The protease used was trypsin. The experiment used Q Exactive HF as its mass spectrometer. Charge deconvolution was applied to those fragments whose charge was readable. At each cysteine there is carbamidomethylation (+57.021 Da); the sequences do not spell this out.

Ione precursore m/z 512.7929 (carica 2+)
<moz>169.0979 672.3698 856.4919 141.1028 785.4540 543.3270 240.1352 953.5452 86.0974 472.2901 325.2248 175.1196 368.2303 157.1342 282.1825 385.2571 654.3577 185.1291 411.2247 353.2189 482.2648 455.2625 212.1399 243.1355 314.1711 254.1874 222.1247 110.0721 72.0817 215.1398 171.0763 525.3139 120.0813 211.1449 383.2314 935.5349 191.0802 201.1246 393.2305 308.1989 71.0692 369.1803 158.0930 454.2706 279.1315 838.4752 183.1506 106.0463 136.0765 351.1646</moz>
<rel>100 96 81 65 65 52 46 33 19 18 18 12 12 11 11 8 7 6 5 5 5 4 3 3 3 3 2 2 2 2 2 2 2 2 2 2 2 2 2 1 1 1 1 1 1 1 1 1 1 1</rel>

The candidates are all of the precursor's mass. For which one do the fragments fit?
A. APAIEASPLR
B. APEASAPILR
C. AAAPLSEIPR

A = APAIEASPLR. b and y ions matched in the spectrum: 13 for A, 5 for B and 3 for C.

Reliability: 0.99
Interpreted peaks: 86.0974 is immonium L/I; 141.1028 is a2; 157.1342 is internal AI-CO; 158.0930 is y1-NH3; 169.0979 is b2; 175.1196 is y1; 183.1506 is internal PL-CO; 185.1291 is internal AI; 211.1449 is internal PL; 212.1399 is a3; 215.1398 is internal IE-CO; 222.1247 is b3-H2O; 240.1352 is b3; 243.1355 is internal IE; 282.1825 is internal PAI; 314.1711 is internal AIE; 325.2248 is a4; 353.2189 is b4; 368.2303 is y3-NH3; 385.2571 is y3; 393.2305 is y7(2+); 411.2247 is internal PAIE; 454.2706 is a5; 455.2625 is y4-NH3; 472.2901 is y4; 482.2648 is b5; 525.3139 is y5-H2O; 543.3270 is y5; 654.3577 is y6-H2O; 672.3698 is y6; 785.4540 is y7; 838.4752 is y8-H2O; 856.4919 is y8; 935.5349 is y9-H2O; 953.5452 is y9